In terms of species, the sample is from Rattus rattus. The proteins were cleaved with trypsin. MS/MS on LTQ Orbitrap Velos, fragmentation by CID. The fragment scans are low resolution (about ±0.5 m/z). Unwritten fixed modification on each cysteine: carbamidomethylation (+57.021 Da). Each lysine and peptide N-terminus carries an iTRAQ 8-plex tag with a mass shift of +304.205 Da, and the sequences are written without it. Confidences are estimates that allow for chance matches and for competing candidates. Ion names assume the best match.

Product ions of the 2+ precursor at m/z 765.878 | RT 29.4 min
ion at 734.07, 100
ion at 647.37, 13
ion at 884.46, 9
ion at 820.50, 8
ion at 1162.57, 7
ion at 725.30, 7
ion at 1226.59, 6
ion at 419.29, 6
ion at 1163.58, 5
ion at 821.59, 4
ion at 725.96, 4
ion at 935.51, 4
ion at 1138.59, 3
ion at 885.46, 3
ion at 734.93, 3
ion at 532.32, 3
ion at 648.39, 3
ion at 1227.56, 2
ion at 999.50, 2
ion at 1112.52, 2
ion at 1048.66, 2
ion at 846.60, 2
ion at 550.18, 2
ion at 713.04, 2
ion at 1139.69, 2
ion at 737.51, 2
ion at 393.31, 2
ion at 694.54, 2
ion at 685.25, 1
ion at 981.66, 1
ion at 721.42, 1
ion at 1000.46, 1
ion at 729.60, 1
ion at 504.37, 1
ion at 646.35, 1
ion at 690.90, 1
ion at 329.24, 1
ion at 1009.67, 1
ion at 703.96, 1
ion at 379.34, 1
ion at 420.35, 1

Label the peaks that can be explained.
y7 884.46, y8 +D 999.50, y9 +L 1112.52, b1 +N 419.29, b2 +L 532.32, b3 +D 647.37, b5 +AQ 846.60, b7 +YE 1138.59, b1 isotope 420.35, b3 isotope 648.39, y7 isotope 885.46, y8 isotope 1000.46, b7 isotope 1139.69

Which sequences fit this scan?
NLDAQYEM[+15.9949]AR
Conf.: confident

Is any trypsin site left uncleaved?
Zero missed sites.

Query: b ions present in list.
b1, b2, b3, b5 and b7.

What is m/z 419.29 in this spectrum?
At m/z 419.29: b1, corresponding to the first residue (N), charge 1+.

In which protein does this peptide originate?
Arginine/serine-rich coiled-coil protein 2 (Rsrc2, Q5PQR4, Rattus norvegicus), residues 344 to 353; number of other genes with the same peptide: 1.